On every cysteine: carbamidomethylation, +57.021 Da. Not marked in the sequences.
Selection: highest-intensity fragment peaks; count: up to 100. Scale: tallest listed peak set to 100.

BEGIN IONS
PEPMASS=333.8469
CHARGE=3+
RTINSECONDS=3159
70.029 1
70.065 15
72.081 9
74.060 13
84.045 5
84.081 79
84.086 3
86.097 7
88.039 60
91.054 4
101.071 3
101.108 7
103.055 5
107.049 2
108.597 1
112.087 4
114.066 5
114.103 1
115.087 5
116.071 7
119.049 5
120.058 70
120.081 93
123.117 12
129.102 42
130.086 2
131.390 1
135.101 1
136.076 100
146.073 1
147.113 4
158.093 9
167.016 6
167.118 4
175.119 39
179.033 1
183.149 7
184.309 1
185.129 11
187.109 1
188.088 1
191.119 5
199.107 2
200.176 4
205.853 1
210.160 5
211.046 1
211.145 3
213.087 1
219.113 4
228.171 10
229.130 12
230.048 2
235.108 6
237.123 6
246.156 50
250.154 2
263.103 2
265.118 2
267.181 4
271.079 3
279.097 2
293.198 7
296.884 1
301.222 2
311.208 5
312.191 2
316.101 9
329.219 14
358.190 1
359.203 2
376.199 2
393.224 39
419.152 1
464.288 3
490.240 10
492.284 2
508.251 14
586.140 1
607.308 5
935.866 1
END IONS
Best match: KVTYDFAR
Confidence: 0.99
PTMs: none | Formula: C46H70N12O13 | Calculated monoisotopic mass: 998.5185 Da | Precursor mass error: +0.3 ppm | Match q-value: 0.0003 | Measured neutral mass: 998.519 Da | Residues whose order the peaks leave open: K1-V2
Marked peaks:
72.081	immonium V
74.060	immonium T
84.081	immonium K-17
88.039	immonium D
101.108	a1
112.087	immonium R-17
120.081	immonium F
136.076	immonium Y
158.093	y1-17
175.119	y1
191.119	internal-FA-28
200.176	a2
210.160	b2-18
211.145	b2-17
219.113	internal-FA
228.171	b2
229.130	y2-17
235.108	internal-DF-28
237.123	internal-TY-28
246.156	y2
263.103	internal-DF
265.118	internal-TY
279.097	internal-YD
301.222	a3
311.208	b3-18
312.191	b3-17
329.219	b3
376.199	y3-17
393.224	y3
464.288	a4
490.240	y4-18
492.284	b4
508.251	y4
607.308	b5

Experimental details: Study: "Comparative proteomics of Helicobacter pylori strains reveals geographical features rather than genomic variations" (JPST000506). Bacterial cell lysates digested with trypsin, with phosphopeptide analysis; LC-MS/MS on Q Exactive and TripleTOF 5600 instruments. Enzyme: trypsin.